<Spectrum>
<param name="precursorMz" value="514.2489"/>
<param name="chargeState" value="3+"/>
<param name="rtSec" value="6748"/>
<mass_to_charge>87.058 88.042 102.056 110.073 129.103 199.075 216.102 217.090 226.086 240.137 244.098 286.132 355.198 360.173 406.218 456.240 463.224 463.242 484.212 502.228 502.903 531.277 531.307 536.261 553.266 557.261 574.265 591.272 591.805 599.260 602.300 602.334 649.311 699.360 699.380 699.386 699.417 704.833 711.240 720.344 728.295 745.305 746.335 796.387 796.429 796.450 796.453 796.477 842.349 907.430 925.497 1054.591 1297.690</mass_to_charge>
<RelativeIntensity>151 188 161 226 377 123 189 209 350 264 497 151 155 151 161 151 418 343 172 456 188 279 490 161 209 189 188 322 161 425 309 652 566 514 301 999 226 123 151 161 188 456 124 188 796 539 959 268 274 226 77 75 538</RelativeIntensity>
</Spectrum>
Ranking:
1. NEDEKEPPAGNNVK, probability 0.99
Modified residues: none
Elemental formula: C63H101N19O26
Calculated mass: 1539.7165 Da
Explained intensity: 45%
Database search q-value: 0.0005
Source protein: Trans-Golgi network integral membrane protein 1 (LOC108711586, A0A1L8H1U7)
Observed mass: 1539.725 Da
Explained peaks:
ion	m/z
a1	87.058
immonium D	88.042
immonium E	102.056
y1-H2O	129.103
a2	216.102
b2-H2O	226.086
b2	244.098
internal-KEP	355.198
y9^2+	463.242
y5	531.277
b11^2+	591.272
y11^2+	591.805
y6	602.334
y12^2+	649.311
y7	699.380
y13-H2O^2+	704.833
b6-NH3	728.295
b6	745.305
y8	796.429
b7	842.349
y9-H2O	907.430
y9	925.497
y12	1297.690

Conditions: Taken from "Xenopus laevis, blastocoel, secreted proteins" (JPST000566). The sample was obtained from Xenopus laevis. Proteins were digested with trypsin.